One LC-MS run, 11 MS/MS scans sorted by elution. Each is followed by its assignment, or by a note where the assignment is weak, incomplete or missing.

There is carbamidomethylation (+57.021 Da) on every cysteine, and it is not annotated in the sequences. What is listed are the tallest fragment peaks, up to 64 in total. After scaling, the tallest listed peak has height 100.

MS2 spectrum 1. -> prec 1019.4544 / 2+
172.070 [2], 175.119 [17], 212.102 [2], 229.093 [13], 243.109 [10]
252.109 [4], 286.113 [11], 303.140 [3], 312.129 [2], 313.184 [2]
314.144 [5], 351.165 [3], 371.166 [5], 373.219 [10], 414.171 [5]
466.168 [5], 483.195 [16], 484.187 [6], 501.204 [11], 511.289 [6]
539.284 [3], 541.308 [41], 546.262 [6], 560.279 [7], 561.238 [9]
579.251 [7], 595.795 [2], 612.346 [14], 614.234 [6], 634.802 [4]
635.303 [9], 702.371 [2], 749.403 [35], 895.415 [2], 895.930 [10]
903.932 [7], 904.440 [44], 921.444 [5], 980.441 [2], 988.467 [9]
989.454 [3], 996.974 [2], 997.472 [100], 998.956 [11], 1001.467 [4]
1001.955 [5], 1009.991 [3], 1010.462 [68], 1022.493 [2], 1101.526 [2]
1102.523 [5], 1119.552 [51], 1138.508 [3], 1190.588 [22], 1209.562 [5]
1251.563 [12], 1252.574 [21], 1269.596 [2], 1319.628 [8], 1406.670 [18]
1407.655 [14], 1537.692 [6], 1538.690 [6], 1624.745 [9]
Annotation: y1 175.119, y3 373.219, y5 541.308, y6 612.346, y7 749.403, y9 921.444, y10 1022.493, y11 1119.552, y11++ 560.279, y12 1190.588, y12++ 595.795, y13 1319.628, y14 1406.670, y15 1537.692, y16 1624.745, b2 172.070, b3 229.093, b4 286.113, b5 414.171, b6 501.204, y11-H2O 1101.526, y11-NH3 1102.523, b6-H2O 483.195, b7-H2O 614.234, p-H2O++ 1010.462, internal GGQ 243.109, internal AGGQ 314.144, internal PTGDHA 579.251, y15 iso1 1538.690
Top candidate: [+43.0058]-GAGGQSMSEAPTGDHAPAPTR - near certain, 99%
Modifications: carbamylation on the N-terminus
Error: -1.4 ppm
Protein's organism: Homo sapiens
Residues the ladder does not order: G1-A2, G13-D14, P17-A18, P19-T20

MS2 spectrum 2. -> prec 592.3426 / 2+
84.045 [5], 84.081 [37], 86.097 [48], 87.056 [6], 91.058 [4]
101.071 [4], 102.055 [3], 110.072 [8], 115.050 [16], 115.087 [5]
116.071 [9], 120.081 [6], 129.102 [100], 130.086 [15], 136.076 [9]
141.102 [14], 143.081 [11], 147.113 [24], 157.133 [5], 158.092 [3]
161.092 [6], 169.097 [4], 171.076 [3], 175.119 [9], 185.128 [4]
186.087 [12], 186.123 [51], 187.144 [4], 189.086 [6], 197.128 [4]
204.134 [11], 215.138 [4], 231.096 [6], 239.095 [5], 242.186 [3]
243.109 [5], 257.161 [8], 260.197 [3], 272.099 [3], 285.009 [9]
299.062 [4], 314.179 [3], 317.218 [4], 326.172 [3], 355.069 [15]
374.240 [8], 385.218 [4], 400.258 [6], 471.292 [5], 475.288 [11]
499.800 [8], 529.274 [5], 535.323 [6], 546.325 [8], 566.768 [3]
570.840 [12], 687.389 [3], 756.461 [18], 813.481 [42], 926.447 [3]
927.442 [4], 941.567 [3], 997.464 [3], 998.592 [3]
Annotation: y1 147.113, y2 260.197, y3 317.218, y4 374.240, y5 475.288, y6 546.325, y8 756.461, y9 813.481, y10++ 471.292, y11 998.592, y11++ 499.800, y12++ 535.323, b1 115.050, b2 186.087, b3 243.109, y1-H2O 129.102, y1-NH3 130.086, y2-H2O 242.186, a1 87.056, a2 158.092, internal AGK 257.161, internal AGKG 314.179, immonium K-NH3 84.081, immonium L/I 86.097
Top candidate: [+43.0058]-AAGKGPLATGGIK - near certain, 99%
Modifications: carbamylation on the N-terminus
Error: -1.2 ppm
Protein's organism: Homo sapiens
Residues the ladder does not order: P6-L7

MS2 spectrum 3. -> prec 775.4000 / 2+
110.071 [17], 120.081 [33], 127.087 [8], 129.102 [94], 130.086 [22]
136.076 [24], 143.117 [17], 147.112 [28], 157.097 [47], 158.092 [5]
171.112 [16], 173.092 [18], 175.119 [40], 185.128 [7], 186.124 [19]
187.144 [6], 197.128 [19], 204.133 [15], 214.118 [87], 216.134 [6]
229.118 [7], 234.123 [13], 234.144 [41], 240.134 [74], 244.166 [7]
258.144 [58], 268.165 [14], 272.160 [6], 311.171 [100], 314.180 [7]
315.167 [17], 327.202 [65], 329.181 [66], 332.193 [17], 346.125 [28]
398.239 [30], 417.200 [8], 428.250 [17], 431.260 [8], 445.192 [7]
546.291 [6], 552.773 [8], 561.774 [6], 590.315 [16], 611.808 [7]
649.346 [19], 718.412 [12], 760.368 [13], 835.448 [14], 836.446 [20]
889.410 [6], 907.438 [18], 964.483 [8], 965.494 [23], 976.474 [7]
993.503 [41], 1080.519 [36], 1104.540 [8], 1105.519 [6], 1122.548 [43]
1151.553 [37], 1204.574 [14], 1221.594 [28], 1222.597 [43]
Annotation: y1 147.112, y2 234.144, y5 590.315, y6 718.412, y9 993.503, y10 1122.548, y10++ 561.774, b1 157.097, b2 258.144, b3 329.181, b4 428.250, y1-NH3 130.086, y2-H2O 216.134, y9-NH3 976.474, y10-H2O 1104.540, y10-NH3 1105.519, y10-H2O++ 552.773, y11-NH3 1204.574, b2-H2O 240.134, b3-H2O 311.171, a1 129.102, internal AV-CO 143.117, internal AV 171.112, internal TA 173.092, internal VE 229.118, internal TAV 272.160, internal NIS 315.167
Top candidate: [+43.0058]-LTAVEGSMKENISK - near certain, 99%
Modifications: carbamylation on the N-terminus
Error: +2.4 ppm
Protein's organism: Homo sapiens
Residues the ladder does not order: G6-M8, E10-I12

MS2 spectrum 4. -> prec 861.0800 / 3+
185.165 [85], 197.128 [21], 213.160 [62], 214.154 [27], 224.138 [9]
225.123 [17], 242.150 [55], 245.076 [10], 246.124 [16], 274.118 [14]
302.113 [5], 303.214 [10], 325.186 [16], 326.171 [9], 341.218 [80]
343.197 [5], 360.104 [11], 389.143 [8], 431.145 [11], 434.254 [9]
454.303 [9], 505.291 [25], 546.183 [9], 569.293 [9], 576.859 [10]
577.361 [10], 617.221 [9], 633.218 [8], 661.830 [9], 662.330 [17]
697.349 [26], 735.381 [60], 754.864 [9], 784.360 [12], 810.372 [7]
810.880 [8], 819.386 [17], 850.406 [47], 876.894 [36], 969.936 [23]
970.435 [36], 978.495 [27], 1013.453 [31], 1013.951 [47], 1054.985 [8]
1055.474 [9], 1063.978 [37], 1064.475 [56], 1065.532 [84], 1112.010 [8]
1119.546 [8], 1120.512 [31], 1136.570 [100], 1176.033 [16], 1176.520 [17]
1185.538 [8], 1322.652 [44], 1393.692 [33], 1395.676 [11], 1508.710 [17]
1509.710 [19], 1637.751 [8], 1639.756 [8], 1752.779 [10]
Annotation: y2 303.214, y3 434.254, y4 505.291, y6 735.381, y7 850.406, y8 978.495, y9 1065.532, y10 1136.570, y11 1322.652, y11++ 661.830, y12 1393.692, y12++ 697.349, y13 1508.710, y13++ 754.864, y14 1637.751, y14++ 819.386, y15 1752.779, y15++ 876.894, y16++ 969.936, y17++ 1013.453, y18++ 1063.978, y19++ 1120.512, b2 213.160, b3 341.218, b4 454.303, y10-NH3 1119.546, y14-H2O++ 810.372, y14-NH3++ 810.880, y18-NH3++ 1055.474, y19-NH3++ 1112.010, y20-NH3++ 1176.033, a2 185.165, internal LQ-CO 214.154, internal LQ 242.150, internal DE 245.076, internal SW-CO 246.124, internal SW 274.118, internal WD 302.113, internal QLT-H2O 325.186, internal QLT 343.197, internal DED 360.104, internal SWD 389.143, internal WDED 546.183, y11++ iso1 662.330, y16++ iso1 970.435, y17++ iso1 1013.951, y18++ iso1 1064.475, y13 iso1 1509.710
Top candidate: VLQLTSWDEDAWASKDTEAMKR with an M+1 precursor - very likely, 85%
Modifications: none
Protein's organism: Homo sapiens
Residues the ladder does not order: V1-L2, T17-E18, K21-R22

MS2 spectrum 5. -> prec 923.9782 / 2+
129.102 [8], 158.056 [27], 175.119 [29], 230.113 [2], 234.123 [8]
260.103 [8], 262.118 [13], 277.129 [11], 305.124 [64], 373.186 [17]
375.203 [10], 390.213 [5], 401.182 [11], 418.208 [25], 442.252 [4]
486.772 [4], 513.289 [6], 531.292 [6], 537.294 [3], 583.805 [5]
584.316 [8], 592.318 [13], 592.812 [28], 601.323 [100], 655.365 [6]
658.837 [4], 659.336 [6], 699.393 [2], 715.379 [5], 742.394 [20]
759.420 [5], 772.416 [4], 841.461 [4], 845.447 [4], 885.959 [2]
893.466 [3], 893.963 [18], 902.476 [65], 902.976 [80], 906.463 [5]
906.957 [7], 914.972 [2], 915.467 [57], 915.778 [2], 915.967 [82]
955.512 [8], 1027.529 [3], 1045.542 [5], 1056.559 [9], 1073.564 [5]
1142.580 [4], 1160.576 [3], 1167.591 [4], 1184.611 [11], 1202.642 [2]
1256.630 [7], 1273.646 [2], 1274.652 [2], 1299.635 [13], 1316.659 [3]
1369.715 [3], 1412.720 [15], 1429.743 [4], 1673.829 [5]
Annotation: y1 175.119, y7 759.420, y9++ 486.772, y10++ 537.294, y11++ 601.323, y12 1316.659, y12++ 658.837, y13 1429.743, y13++ 715.379, y15++ 845.447, b1 158.056, b2 305.124, b3 418.208, b4 531.292, y3-NH3 442.252, y6-NH3 655.365, y7-NH3 742.394, y8-NH3 841.461, y9-NH3 955.512, y10-NH3 1056.559, y11-NH3 1184.611, y11-H2O++ 592.318, y11-NH3++ 592.812, y13-NH3 1412.720, b3-NH3 401.182, b12-H2O 1299.635, a2 277.129, a3 390.213, p-H2O++ 914.972, p-NH3++ 915.467, internal QT 230.113, y12++ iso1 659.336, p-NH3++ iso1 915.967
Top candidate: [+43.0058]-NFILDQTNVSAAAQRR - near certain, 99%
Modifications: carbamylation on the N-terminus
Error: -1.5 ppm
Protein's organism: Homo sapiens
Residues the ladder does not order: N8-V9, S10-R15

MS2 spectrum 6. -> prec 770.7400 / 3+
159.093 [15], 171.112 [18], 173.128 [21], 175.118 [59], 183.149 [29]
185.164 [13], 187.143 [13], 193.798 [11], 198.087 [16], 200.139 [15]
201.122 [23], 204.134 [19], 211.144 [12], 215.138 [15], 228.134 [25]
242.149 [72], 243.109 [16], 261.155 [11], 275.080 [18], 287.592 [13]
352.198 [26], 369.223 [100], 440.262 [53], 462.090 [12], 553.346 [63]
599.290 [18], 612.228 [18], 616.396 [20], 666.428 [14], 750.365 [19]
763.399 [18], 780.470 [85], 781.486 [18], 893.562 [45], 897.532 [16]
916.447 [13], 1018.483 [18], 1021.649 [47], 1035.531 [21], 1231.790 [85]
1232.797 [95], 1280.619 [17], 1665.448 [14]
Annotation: y1 175.118, y3 369.223, y4 440.262, y5 553.346, y6 666.428, y7 780.470, y8 893.562, y9 1021.649, y11 1231.790, y11++ 616.396, b3 242.149, y3-NH3 352.198, internal GL 171.112, internal PI-CO 183.149, internal LN-CO 200.139, internal PI 211.144, internal LN 228.134, internal NC 275.080, y11 iso1 1232.797
Top candidate: AGLNCSTENMPIKINLIAPPR with an M+1 precursor - toss-up, 60% or AGLNCSTEN[+0.9840]MPIKINLIAPPR - long shot, 15% or AGLN[+0.9840]CSTENMPIKINLIAPPR - long shot, 10%
Protein's organism: Homo sapiens

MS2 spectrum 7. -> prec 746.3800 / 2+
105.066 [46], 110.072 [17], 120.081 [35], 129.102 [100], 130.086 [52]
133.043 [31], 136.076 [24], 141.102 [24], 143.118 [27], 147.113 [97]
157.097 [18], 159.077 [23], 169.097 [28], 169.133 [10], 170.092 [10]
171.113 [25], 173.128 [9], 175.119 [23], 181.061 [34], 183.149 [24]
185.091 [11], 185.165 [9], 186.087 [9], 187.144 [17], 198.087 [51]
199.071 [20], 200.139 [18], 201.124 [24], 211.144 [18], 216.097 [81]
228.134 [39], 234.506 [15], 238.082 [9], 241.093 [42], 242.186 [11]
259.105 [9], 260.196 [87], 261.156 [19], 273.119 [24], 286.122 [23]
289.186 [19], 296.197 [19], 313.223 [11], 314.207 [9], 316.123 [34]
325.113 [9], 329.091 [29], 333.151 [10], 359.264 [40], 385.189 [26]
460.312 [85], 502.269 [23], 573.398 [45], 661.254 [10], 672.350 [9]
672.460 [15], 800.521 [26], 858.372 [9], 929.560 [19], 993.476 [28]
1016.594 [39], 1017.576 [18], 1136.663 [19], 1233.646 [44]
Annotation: y1 147.113, y2 260.196, y3 359.264, y4 460.312, y5 573.398, y6 672.460, y7 800.521, y8 929.560, y9 1016.594, y11 1233.646, b2 259.105, b3 316.123, y1-H2O 129.102, y1-NH3 130.086, y2-H2O 242.186, y12-H2O++ 672.350, b2-H2O 241.093, internal VLT-H2O 296.197, internal VLT 314.207, immonium C(cam) 133.043
Top candidate: [+43.0058]-SQGCSEQVLTVLK - near certain, 99%
Modifications: carbamylation on the N-terminus
Error: +3.7 ppm
Protein's organism: Homo sapiens
Residues the ladder does not order: S1-Q2

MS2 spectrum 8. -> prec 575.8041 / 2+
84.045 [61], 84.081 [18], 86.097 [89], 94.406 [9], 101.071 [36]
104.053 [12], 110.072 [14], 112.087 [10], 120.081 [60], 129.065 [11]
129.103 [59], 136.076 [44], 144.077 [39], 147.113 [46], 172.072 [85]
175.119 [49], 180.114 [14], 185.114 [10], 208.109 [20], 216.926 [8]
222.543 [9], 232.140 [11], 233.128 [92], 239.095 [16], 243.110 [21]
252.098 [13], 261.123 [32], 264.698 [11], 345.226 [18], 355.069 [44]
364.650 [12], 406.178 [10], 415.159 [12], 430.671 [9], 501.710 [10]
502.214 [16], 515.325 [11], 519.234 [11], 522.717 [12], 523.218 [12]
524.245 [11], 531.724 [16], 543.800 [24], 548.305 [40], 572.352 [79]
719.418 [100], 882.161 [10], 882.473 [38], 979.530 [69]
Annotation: y1 175.119, y2 232.140, y3 345.226, y5 515.325, y6 572.352, y7 719.418, y8 882.473, y9 979.530, b1 172.072, b2-NH3 252.098, b3-NH3 415.159, a1 144.077, internal GA 129.065, internal PY-CO 233.128, internal PY 261.123, immonium Q-NH3 84.045, immonium L/I 86.097, immonium Q 101.071, immonium R-NH3 112.087, immonium F 120.081, immonium Y 136.076
Top candidate: [+43.0058]-QPYFGAVIGR - near certain, 99%
Modifications: carbamylation on the N-terminus
Error: +0.5 ppm
Protein's organism: Homo sapiens
Residues the ladder does not order: A6-V7

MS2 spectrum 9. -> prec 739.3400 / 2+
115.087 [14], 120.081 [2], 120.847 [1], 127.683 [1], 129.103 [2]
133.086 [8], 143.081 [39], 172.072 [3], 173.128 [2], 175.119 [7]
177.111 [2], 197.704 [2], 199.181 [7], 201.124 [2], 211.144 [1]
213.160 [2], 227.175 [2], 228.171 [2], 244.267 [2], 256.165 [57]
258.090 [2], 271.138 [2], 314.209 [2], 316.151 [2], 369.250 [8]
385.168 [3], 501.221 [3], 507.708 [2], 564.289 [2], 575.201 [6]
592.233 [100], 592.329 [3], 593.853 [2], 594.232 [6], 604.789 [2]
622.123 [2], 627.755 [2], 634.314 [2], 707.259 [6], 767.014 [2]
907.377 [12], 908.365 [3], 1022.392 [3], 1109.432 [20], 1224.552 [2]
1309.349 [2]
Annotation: y1 175.119, y4 592.233, y5 707.259, y7 907.377, y9 1109.432, b1 143.081, b2 256.165, b3 369.250, y4-NH3 575.201, a1 115.087, a2 228.171, internal IS-CO 173.128, internal LI-CO 199.181, internal IS 201.124, internal LI 227.175, internal PC 258.090, internal LIS 314.209, internal ISD 316.151
Top candidate: [+43.0058]-VLISDSLDPCCR - near certain, 99%
Modifications: carbamylation on the N-terminus
Error: -3.1 ppm
Protein's organism: Homo sapiens
Residues the ladder does not order: S4-D5, S6-L7, P9-C11

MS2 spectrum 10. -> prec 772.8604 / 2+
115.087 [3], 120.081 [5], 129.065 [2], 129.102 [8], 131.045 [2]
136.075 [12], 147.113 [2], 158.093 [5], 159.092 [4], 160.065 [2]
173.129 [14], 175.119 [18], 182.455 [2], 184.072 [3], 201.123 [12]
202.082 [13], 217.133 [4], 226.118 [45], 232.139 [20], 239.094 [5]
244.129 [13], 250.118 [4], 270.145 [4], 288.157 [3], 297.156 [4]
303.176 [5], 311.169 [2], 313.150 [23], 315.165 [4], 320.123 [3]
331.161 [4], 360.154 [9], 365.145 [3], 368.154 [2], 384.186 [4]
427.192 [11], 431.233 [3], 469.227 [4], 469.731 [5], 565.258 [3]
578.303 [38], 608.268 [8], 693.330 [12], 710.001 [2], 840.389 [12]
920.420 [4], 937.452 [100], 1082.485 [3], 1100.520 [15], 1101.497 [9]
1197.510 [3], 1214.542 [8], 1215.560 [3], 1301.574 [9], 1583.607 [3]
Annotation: y1 175.119, y3 303.176, y4 431.233, y5 578.303, y6 693.330, y7 840.389, y8 937.452, y8++ 469.227, y9 1100.520, y10 1214.542, y11 1301.574, b1 131.045, b2 244.129, b3 331.161, b5 608.268, y1-NH3 158.093, y8-NH3 920.420, y9-H2O 1082.485, y10-NH3 1197.510, b2-H2O 226.118, b3-H2O 313.150, b4-H2O 427.192, internal GA 129.065, internal LS-CO 173.129, internal SN-H2O 184.072, internal LS 201.123, internal SN 202.082, internal LSN-H2O 297.156, internal LSN 315.165, internal PFD 360.154, internal SNY 365.145, immonium F 120.081, immonium Y 136.075
Top candidate: [+43.0058]-SLSNYPFDFQGAR - near certain, 99%
Modifications: carbamylation on the N-terminus
Error: +0.4 ppm
Protein's organism: Homo sapiens
Residues the ladder does not order: G11-A12

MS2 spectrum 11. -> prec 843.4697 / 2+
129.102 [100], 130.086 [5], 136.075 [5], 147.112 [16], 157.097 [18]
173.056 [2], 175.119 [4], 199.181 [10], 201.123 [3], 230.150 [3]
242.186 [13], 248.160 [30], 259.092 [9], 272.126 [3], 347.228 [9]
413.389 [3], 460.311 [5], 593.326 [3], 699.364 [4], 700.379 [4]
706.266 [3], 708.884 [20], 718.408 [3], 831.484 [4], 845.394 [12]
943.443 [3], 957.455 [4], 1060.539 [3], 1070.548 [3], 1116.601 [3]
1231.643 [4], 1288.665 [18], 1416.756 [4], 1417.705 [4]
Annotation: y1 147.112, y2 248.160, y3 347.228, y4 460.311, y6 718.408, y7 831.484, y10 1116.601, y11 1231.643, y12 1288.665, y13 1416.756, y13++ 708.884, b1 157.097, y1-NH3 130.086, y2-H2O 230.150, y6-H2O 700.379, a1 129.102, a2 242.186, internal GD 173.056, internal VT 201.123, internal EE 259.092
Top candidate: [+43.0058]-LIKGDGEVLEEIVTK - near certain, 99%
Modifications: carbamylation on the N-terminus
Error: +0.1 ppm
Protein's organism: Homo sapiens
Residues the ladder does not order: G6-V8

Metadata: The origin of the sample is Homo sapiens. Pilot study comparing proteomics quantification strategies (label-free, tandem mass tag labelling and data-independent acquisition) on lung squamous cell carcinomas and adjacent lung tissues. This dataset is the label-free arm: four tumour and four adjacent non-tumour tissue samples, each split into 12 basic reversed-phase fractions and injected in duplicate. The sample: material: lung tissue; clinical group: lung squamous cell carcinoma tumor; method: label-free LC-MS/MS, Q Exactive, basic reversed-phase fractionation; fraction: bRPLC fraction 12. Peptides were produced with trypsin as the protease. The experiment used HCD for fragmentation.